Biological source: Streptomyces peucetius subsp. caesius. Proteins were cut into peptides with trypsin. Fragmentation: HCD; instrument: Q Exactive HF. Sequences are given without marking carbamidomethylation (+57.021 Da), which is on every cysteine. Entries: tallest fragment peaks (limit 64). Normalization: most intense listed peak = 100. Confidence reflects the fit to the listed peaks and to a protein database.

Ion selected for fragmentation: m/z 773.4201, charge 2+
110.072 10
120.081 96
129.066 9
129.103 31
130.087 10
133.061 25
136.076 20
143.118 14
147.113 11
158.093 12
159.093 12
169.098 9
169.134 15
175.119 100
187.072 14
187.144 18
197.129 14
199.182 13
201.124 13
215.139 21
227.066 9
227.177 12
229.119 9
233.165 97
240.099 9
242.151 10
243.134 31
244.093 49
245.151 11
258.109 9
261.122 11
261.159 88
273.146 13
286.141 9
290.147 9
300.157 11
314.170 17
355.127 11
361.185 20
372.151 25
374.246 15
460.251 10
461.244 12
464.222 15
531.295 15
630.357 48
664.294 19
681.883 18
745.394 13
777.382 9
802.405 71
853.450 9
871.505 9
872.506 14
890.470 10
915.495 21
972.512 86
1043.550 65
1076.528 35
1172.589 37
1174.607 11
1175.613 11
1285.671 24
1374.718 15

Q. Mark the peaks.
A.
ion	m/z
y1	175.12
y2	290.15
y3	361.19
y4	460.25
y5	531.30
y6	630.36
y7	745.39
y8	802.41
y9	915.50
y10	972.51
y11	1043.55
y12	1172.59
y13	1285.67
b2	261.16
b3	374.25
y1-NH3	158.09
a2	233.17
AG internal	129.07
AD internal	187.07
LL-CO internal	199.18
LE-CO internal	215.14
LL internal	227.18
EAG-H2O internal	240.10
AGL internal	242.15
LE internal	243.13
EAG internal	258.11
LGD internal	286.14
LEA internal	314.17
imm(F)	120.08

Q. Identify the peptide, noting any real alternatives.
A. FLLEAGLGDVAVADR
Est. probability: 99%